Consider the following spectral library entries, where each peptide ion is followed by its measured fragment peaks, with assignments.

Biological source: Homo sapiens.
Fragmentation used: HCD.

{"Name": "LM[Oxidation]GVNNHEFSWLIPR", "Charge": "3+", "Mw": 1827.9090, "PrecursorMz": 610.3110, "ions": {"110.072": [17, "imm(H)"],"120.081": [18, "imm(F)"],"129.102": [9, "internal GV-CO"],"130.065": 3,"136.076": 8,"147.113": 3,"157.097": [3, "internal GV"],"157.134": 7,"159.092": [13, "imm(W)"],"169.134": 19,"175.119": [15, "y_1"],"180.102": 100,"180.118": 4,"187.144": 11,"197.129": [21, "b_2-CH4SO"],"205.065": [3, "internal M[Oxidation]G"],"215.139": 7,"217.138": 3,"234.146": 2,"235.108": [22, "internal FS"],"239.096": 7,"244.101": 9,"255.146": [18, "y_2-NH3"],"261.127": [15, "b_2"],"261.156": 3,"263.103": 16,"267.109": [2, "internal HE"],"272.172": [62, "y_2"],"274.119": [3, "internal SW"],"284.010": 4,"285.009": 4,"288.140": 3,"299.062": 8,"304.134": [2, "internal M[Oxidation]GV"],"341.202": 3,"345.688": 3,"355.070": 28,"359.687": 3,"376.188": 8,"378.187": 2,"385.256": [32, "y_3"],"391.687": [4, "b_7++"],"401.107": 16,"417.213": [2, "b_4"],"424.207": 10,"455.969": 6,"456.208": [3, "b_8++"],"465.960": 4,"478.977": 3,"494.248": 9,"496.986": 12,"498.274": 3,"498.341": [35, "y_4"],"507.975": 8,"509.991": 7,"522.239": 7,"541.263": 3,"551.279": 2,"560.339": 3,"581.303": [4, "b_6-CH4SO"],"588.977": [8, "precursor-CH4SO+++"],"589.651": 6,"592.815": [11, "y_9++"],"623.291": 4,"634.260": 2,"649.840": [2, "y_10++"],"651.286": 13,"652.298": 7,"684.421": [26, "y_5"],"698.348": [7, "y_11-NH3++"],"698.838": 7,"706.857": [11, "y_11++"],"707.358": [14, "y_11++ iso1"],"718.370": 2,"756.887": 4,"761.427": 4,"771.454": [34, "y_6"],"773.452": 22,"775.892": [3, "y_13-H2O++"],"776.391": [15, "y_13-NH3++"],"784.903": [56, "y_13++"],"798.345": 4,"817.904": 6,"818.407": 7,"826.420": [9, "y_14-CH4SO++"],"826.923": [11, "y_14-CH4SO++ iso1"],"844.486": 16,"849.909": [3, "y_14-NH3++"],"858.422": [15, "y_14++"],"875.476": 4,"918.520": [57, "y_7"],"957.569": 2,"1006.514": 8,"1028.498": 3,"1047.564": [39, "y_8"],"1184.609": 11,"1186.630": 2,"1297.649": 4,"1299.670": 4,"1754.692": 2}}
Estimated probability: 0.99

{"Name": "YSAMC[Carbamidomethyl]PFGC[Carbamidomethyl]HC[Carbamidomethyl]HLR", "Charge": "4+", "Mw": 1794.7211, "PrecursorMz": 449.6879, "ions": {"127.086": 15,"129.102": 23,"130.086": 10,"131.082": [17, "internal SA-CO"],"133.043": [69, "imm(C(cam))"],"136.076": [100, "imm(Y)"],"136.086": 3,"142.110": 35,"143.118": 6,"147.113": 13,"149.074": 11,"155.081": 4,"157.133": 7,"158.092": [3, "y_1-NH3"],"159.076": [10, "internal SA"],"167.052": 3,"170.105": 11,"173.128": 69,"175.089": [10, "internal AM-CO"],"175.119": [56, "y_1"],"178.053": 4,"178.086": 8,"189.087": 3,"201.124": 15,"203.085": [7, "internal AM"],"217.134": [41, "internal PF-CO"],"223.108": [16, "a_2"],"226.118": 6,"233.092": [50, "b_2-H2O"],"239.963": 3,"244.165": 5,"245.129": [7, "internal PF"],"246.099": 4,"251.102": [13, "b_2"],"261.155": 16,"288.203": [20, "y_2"],"292.078": [3, "internal MC[Carbamidomethyl]"],"298.097": [10, "internal C[Carbamidomethyl]H"],"302.150": [6, "internal PFG"],"304.129": [73, "b_3-H2O"],"322.140": [50, "b_3"],"359.239": 6,"361.680": [23, "y_5++"],"375.176": 6,"375.679": 24,"377.184": 11,"378.163": 10,"390.212": 8,"395.180": [10, "y_9+++"],"402.648": 8,"407.518": 3,"411.185": 6,"412.159": 8,"414.165": 3,"425.191": 7,"425.263": [28, "y_3"],"432.197": 3,"433.183": [4, "y_6-NH3++"],"438.638": 8,"440.184": 7,"440.703": 6,"441.195": 4,"441.264": 8,"441.694": [15, "y_6++"],"444.185": 3,"444.516": 8,"452.692": 7,"453.181": [14, "b_4"],"462.182": [4, "internal C[Carbamidomethyl]PFG"],"470.206": [83, "y_7++"],"473.285": 7,"489.709": 3,"502.185": [3, "internal FGC[Carbamidomethyl]H"],"535.228": [8, "y_8-NH3++"],"536.219": 11,"538.265": 3,"543.740": [64, "y_8++"],"545.220": 18,"548.729": 3,"549.235": 6,"554.233": 10,"559.319": 3,"566.742": 10,"568.263": [3, "y_4-NH3"],"576.244": 6,"585.292": [65, "y_4"],"592.266": [60, "y_9++"],"643.390": 11,"653.299": 7,"658.388": 8,"663.775": 7,"672.279": [6, "y_10++"],"715.398": 8,"722.351": [49, "y_5"],"750.355": 13,"765.296": 4,"882.387": [7, "y_6"],"939.402": [39, "y_7"],"1086.474": [16, "y_8"],"1183.521": [6, "y_9"]}}
Estimated probability: 0.99

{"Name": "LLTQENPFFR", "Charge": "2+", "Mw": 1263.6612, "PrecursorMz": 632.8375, "ions": {"101.071": [14, "imm(Q)"],"110.071": 4,"119.082": 15,"120.081": [5, "imm(F)"],"127.087": 6,"129.103": 8,"130.087": 3,"131.118": 5,"136.076": 7,"147.113": 7,"159.092": 2,"169.133": 3,"175.119": [21, "y_1"],"187.144": [4, "internal LT-CO"],"195.076": 7,"197.129": [9, "internal LT-H2O"],"199.180": [97, "a_2"],"202.118": [3, "internal TQ-CO"],"212.103": [9, "internal NP"],"215.139": [6, "internal LT"],"217.064": 2,"225.123": 2,"226.119": 3,"227.175": [49, "b_2"],"228.134": 2,"230.113": [32, "internal TQ"],"240.098": [3, "internal QE-H2O"],"241.081": 2,"242.150": 6,"245.128": [2, "internal PF"],"258.108": [4, "internal QE"],"283.143": 4,"283.659": 3,"305.162": [2, "y_2-NH3"],"310.176": 3,"310.212": [6, "b_3-H2O"],"316.674": 2,"322.187": [10, "y_2"],"323.173": 3,"325.186": 4,"327.238": 3,"328.221": [8, "b_3"],"340.134": 5,"341.144": [4, "internal ENP"],"355.124": 4,"358.143": 7,"359.153": [8, "internal TQE"],"371.697": 3,"372.152": [3, "internal QEN"],"438.271": [3, "b_4-H2O"],"449.225": 2,"460.224": [11, "y_7-H2O++"],"469.256": [4, "y_3"],"471.227": 3,"473.198": [2, "internal TQEN"],"480.714": 6,"502.236": 3,"510.747": [5, "y_8-H2O++"],"511.243": [6, "y_8-NH3++"],"516.236": 3,"519.749": [5, "y_8++"],"525.273": 2,"535.289": 4,"549.281": [6, "y_4-NH3"],"558.775": 3,"563.290": 3,"566.308": [59, "y_4"],"567.790": 5,"568.300": [3, "b_5-NH3"],"581.292": 4,"596.292": 4,"615.324": 4,"623.833": [7, "precursor-H2O++"],"635.326": 3,"661.345": 6,"663.327": [4, "y_5-NH3"],"680.350": [50, "y_5"],"690.354": 2,"717.367": 7,"717.893": 5,"791.378": [5, "y_6-H2O"],"809.393": [74, "y_6"],"831.447": 6,"857.510": 2,"897.458": 3,"917.475": 2,"919.451": 3,"920.428": [12, "y_7-NH3"],"937.452": [41, "y_7"],"955.558": 2,"977.450": 2,"994.472": 3,"1004.478": 2,"1020.494": [5, "y_8-H2O"],"1021.482": [5, "y_8-NH3"],"1032.508": 3,"1038.500": [100, "y_8"],"1048.479": 6,"1125.572": 3,"1151.580": [8, "y_9"]}}
Estimated probability: 0.99

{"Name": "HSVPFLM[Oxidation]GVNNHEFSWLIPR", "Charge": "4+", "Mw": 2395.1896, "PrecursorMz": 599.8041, "ions": {"110.071": [39, "imm(H)"],"120.074": 3,"120.081": [43, "imm(F)"],"129.102": 7,"130.065": 4,"132.081": 4,"147.562": 4,"159.092": [25, "imm(W)"],"172.316": 4,"172.429": 4,"175.119": [13, "y_1"],"180.101": 7,"187.087": 5,"195.619": 5,"196.968": 6,"205.064": [8, "internal M[Oxidation]G"],"213.993": 5,"221.130": 47,"225.098": [25, "b_2"],"233.634": 5,"245.128": [8, "internal PF"],"247.456": 5,"249.125": 16,"255.020": 10,"255.145": [14, "y_2-NH3"],"272.172": [64, "y_2"],"273.031": 10,"274.014": 8,"276.144": 12,"284.010": 35,"288.147": 7,"306.156": [11, "b_3-H2O"],"313.023": 6,"315.040": 47,"324.167": [65, "b_3"],"356.146": 8,"385.257": [38, "y_3"],"419.891": 7,"421.219": [12, "b_4"],"455.967": 9,"469.230": 8,"471.989": 13,"491.547": 7,"496.994": 23,"498.340": [47, "y_4"],"540.292": [10, "a_5"],"550.282": [15, "b_5-H2O"],"551.335": 10,"568.288": [100, "b_5"],"584.312": 11,"620.382": 9,"653.375": [8, "a_6"],"663.362": [11, "b_6-H2O"],"681.369": [41, "b_6"],"684.424": [13, "y_5"],"739.388": 10,"739.896": 11,"771.448": [34, "y_6"],"774.908": 25,"776.391": [14, "y_13-NH3++"],"784.902": [39, "y_13++"],"785.407": [66, "y_13++ iso1"],"858.415": [50, "y_14++"],"918.527": [44, "y_7"],"1047.560": [26, "y_8"],"1048.548": 14,"1184.598": 13,"1258.885": 9}}
Estimated probability: 0.99

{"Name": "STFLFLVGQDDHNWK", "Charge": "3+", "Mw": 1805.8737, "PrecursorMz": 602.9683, "ions": {"116.071": 29,"120.073": 5,"120.081": [100, "imm(F)"],"122.671": 3,"128.964": 3,"129.103": [6, "y_1-H2O"],"130.087": [7, "y_1-NH3"],"131.082": 6,"143.082": 10,"147.113": [7, "y_1"],"156.177": 3,"159.076": 3,"159.090": [4, "imm(W)"],"161.093": [20, "a_2"],"175.073": 4,"175.119": 6,"181.292": 3,"183.191": 5,"185.166": 7,"189.087": [23, "b_2"],"222.201": 4,"233.165": [83, "internal FL-CO"],"261.160": [65, "internal FL"],"273.032": 6,"284.010": 5,"306.146": 5,"318.147": [36, "b_3-H2O"],"336.157": [9, "b_3"],"351.156": 5,"371.240": 7,"374.242": [5, "internal LFL"],"408.231": [11, "internal FLF"],"409.228": 5,"438.535": 5,"485.085": 6,"500.219": [30, "y_8++"],"527.297": 7,"549.753": [27, "y_9++"],"584.293": [22, "y_4"],"597.301": 6,"606.295": [11, "y_10++"],"614.327": 26,"615.318": 9,"679.830": [26, "y_11++"],"693.896": 7,"699.338": 6,"736.386": 8,"736.872": 7,"737.374": 8,"743.368": 19,"803.426": 7,"809.902": [8, "y_13++"],"814.352": [10, "y_6"],"982.414": 9,"991.792": 6,"999.435": [48, "y_8"],"1098.492": [37, "y_9"],"1099.508": 25,"1144.622": 8}}
Estimated probability: 0.99